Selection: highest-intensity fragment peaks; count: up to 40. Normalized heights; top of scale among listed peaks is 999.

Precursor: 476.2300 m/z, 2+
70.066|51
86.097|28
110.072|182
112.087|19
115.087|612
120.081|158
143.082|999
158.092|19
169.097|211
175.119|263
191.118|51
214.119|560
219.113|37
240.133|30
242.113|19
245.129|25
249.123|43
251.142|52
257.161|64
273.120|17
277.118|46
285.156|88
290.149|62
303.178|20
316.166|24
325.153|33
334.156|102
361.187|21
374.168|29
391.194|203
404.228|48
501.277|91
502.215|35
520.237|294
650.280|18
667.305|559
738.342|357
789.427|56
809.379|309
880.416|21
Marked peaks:
175.119,y1
290.149,y2
391.194,y3
520.237,y4
667.305,y5
334.156,y5++
738.342,y6
809.379,y7
880.416,y8
143.082,b2
214.119,b3
285.156,b4
158.092,y1-NH3
273.120,y2-NH3
374.168,y3-NH3
650.280,y5-NH3
325.153,y5-H2O++
115.087,a2
257.161,a4
191.118,internal AF-CO
219.113,internal AF
249.123,internal FE-CO
277.118,internal FE
361.187,internal AAAF
112.087,Imm-R-NH3
120.081,Imm-F
Putative peptide: AAAAFETDR [99%]
PTMs: none | Chemical formula: C40H62N12O15 | Calculated mass: 950.4458 Da | Error: -0.3 ppm | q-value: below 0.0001 | Taxon: Frankia alni | Observed mass: 950.445 Da | Residues whose order the peaks leave open: none
Likely co-fragmented peptide: IRFVTGDHPTGAR, 3+, precursor 476.26. Ions: y3 303.178, y4 404.228, y5 501.277, b7 789.427

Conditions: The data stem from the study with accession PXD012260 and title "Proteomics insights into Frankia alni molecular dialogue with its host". Taxonomy: Frankia alni ACN14a. Conditions of this sample: strain: ACN14a. The protein sample was treated with trypsin for digestion. MS used: Q Exactive.